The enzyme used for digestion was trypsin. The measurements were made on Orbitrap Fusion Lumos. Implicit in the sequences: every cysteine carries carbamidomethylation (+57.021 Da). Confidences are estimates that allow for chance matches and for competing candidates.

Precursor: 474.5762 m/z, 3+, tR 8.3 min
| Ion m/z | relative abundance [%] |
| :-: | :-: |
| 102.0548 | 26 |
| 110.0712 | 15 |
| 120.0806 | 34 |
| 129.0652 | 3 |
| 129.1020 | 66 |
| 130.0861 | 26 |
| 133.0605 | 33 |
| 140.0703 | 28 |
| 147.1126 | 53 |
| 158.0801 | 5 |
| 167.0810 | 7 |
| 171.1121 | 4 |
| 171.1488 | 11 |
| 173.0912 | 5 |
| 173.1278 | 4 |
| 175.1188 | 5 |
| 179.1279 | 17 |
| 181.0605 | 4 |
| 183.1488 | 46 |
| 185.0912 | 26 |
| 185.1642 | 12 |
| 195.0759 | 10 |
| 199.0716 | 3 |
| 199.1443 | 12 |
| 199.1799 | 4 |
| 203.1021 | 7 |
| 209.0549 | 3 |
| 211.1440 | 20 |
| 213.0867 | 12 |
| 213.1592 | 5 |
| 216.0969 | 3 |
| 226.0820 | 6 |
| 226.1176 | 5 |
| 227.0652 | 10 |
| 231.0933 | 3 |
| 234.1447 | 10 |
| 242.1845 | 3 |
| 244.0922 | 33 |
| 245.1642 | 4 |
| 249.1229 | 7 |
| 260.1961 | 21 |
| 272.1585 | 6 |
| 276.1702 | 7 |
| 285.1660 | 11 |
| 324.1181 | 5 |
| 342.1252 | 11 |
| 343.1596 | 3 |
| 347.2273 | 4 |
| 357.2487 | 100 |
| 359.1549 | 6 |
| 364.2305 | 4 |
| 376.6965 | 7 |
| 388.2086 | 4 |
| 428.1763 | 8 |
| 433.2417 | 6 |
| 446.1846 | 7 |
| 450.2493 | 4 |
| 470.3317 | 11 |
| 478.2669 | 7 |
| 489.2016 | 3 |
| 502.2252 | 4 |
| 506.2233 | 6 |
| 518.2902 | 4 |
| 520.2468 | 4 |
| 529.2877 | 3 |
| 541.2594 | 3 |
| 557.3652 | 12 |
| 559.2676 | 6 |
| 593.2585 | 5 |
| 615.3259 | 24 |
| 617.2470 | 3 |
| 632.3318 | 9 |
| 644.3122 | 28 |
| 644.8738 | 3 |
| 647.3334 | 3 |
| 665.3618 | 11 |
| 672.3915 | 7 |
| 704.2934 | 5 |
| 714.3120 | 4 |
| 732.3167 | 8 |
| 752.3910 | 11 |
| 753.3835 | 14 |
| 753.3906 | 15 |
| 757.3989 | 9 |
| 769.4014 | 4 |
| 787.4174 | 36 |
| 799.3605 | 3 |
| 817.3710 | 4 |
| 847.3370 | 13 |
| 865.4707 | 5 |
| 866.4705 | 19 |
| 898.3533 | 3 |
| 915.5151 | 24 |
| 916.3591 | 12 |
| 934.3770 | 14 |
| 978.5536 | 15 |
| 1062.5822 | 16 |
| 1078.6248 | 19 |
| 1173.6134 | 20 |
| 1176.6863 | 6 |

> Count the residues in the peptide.
A total of 12 residues.

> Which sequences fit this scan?
ETEFKDDSLPIK
P(correct): 0.99

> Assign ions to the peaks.
- 102.0548: a1
- 120.0806: Imm-F
- 129.1020: y1-H2O
- 130.0861: y1-NH3
- 147.1126: y1
- 179.1279: y3(2+)
- 203.1021: a2
- 213.0867: b2-H2O
- 242.1845: y2-H2O
- 260.1961: y2
- 342.1252: b3-H2O
- 357.2487: y3
- 359.1549: int KDD
- 446.1846: int KDDS
- 470.3317: y4
- 489.2016: b4-H2O
- 506.2233: int FKDD
- 557.3652: y5
- 672.3915: y6
- 732.3167: b6-H2O
- 769.4014: y7-H2O
- 787.4174: y7
- 847.3370: b7-H2O
- 915.5151: y8
- 934.3770: b8-H2O
- 1062.5822: y9
- 1173.6134: y10-H2O

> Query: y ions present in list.
y1, y2, y3, y4, y5, y6, y7, y8 and y9.

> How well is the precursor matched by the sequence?
Since the calculated m/z is 474.5768, the error works out to -1.3 ppm.

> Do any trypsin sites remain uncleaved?
After K5; 1 in total.